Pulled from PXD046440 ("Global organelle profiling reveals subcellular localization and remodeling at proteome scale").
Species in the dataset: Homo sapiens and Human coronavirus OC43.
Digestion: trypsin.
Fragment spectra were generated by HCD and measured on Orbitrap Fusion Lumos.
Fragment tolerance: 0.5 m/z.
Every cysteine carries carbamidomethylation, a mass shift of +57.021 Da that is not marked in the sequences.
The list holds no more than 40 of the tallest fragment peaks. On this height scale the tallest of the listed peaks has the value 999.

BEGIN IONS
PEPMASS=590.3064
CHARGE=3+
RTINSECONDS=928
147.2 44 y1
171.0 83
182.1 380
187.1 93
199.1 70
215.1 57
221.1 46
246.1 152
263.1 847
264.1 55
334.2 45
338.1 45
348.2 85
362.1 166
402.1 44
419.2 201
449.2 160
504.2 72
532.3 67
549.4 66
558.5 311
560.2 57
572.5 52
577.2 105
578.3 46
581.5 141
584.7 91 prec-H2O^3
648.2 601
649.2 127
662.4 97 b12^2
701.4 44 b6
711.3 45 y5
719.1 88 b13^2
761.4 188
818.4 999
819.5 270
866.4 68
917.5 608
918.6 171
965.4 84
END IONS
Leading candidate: IRDTSQASAQHQLWK, probability 90%
Calculated mass: 1767.9016 Da
Mass error: -2.4 ppm
Share of listed intensity explained: 6%
Backbone bonds with an ion: 5 of 14
Residues the ladder does not order: I1-Q6, A7-Q10, H11-Q12